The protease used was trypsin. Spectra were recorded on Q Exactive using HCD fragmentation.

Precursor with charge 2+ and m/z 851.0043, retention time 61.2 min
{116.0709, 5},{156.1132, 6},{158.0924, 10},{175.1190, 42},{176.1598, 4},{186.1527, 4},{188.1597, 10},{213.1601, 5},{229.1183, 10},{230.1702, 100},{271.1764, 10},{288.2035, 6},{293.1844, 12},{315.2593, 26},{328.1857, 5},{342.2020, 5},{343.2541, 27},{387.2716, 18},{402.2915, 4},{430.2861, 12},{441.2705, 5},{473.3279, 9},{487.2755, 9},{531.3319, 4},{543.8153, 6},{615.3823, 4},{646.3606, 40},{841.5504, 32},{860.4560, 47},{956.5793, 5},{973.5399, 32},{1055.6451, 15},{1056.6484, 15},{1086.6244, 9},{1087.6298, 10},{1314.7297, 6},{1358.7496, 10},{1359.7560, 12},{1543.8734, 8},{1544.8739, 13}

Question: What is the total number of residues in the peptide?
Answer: The peptide has 13 residues.

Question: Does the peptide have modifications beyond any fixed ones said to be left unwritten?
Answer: Yes, it carries a TMT 6/10/11-plex tag on the N-terminus.

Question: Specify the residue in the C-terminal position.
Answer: Arginine, written R.

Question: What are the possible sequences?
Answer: {"(tmt)-LSTDVDLIVEVLR": "99%"}

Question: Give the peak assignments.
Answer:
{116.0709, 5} ?,{156.1132, 6} ?,{158.0924, 10} y1-NH3,{175.1190, 42} y1,{176.1598, 4} ?,{186.1527, 4} ?,{188.1597, 10} ?,{213.1601, 5} IV internal,{229.1183, 10} DL internal,{230.1702, 100} intact tag,{271.1764, 10} y2-NH3,{288.2035, 6} y2,{293.1844, 12} ?,{315.2593, 26} a1,{328.1857, 5} VDL internal,{342.2020, 5} DLI internal,{343.2541, 27} b1,{387.2716, 18} y3,{402.2915, 4} a2,{430.2861, 12} b2,{441.2705, 5} VDLI internal,{473.3279, 9} ?,{487.2755, 9} ?,{531.3319, 4} b3,{543.8153, 6} ?,{615.3823, 4} y5,{646.3606, 40} b4,{841.5504, 32} y7,{860.4560, 47} b6,{956.5793, 5} y8,{973.5399, 32} b7,{1055.6451, 15} y9,{1056.6484, 15} y9 isotope,{1086.6244, 9} b8,{1087.6298, 10} b8 isotope,{1314.7297, 6} b10,{1358.7496, 10} y12,{1359.7560, 12} y12 isotope,{1543.8734, 8} ?,{1544.8739, 13} ?

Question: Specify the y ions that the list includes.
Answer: y1, y2, y3, y5, y7, y8, y9 and y12.

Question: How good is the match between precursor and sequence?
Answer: Expected m/z 851.0034; deviation +1.0 ppm.